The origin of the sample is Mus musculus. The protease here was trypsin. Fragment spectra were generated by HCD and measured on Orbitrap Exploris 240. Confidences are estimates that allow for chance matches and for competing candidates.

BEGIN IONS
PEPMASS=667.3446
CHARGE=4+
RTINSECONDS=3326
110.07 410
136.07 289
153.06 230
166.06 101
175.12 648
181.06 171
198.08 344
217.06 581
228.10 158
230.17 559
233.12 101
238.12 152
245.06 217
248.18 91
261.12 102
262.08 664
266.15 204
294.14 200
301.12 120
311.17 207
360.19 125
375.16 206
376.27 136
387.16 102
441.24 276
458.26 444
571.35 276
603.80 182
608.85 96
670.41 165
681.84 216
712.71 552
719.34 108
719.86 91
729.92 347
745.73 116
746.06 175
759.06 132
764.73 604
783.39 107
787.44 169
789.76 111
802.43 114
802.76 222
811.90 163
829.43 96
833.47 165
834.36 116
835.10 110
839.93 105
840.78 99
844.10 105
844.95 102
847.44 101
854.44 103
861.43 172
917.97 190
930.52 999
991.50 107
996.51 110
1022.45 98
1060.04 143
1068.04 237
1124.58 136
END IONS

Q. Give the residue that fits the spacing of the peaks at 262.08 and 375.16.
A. gap=113.08; residue=leucine or isoleucine (L/I); residue mass=113.08

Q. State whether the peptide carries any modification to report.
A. Modified: yes (oxidation on M1 and a TMT 6/10/11-plex tag on K14).

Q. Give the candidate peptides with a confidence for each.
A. M[Oxidation]NLGVGAYRDDNGK[TMT6plex]PYVLPSVR (0.99)

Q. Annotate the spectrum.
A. 930.52: y8; 262.08: b2; 175.12: y1; 764.73: y19+++; 230.17: intact tag; 712.71: y17+++; 458.26: y4; 729.92: y11++; 198.08: b2-CH4SO; 136.07: immonium Y; 441.24: y4-NH3; 571.35: y5; 802.76: y20+++ iso1; 245.06: b2-NH3; 311.17: b3-CH4SO; 375.16: b3; 746.06: y18+++ iso1; 787.44: y12++; 670.41: y6; 833.47: y7; 1060.04: y17-NH3++; 360.19: internal PYV; 745.73: y18+++; 802.43: y20+++; 261.12: internal PY; 844.95: y13++; 233.12: internal PY-CO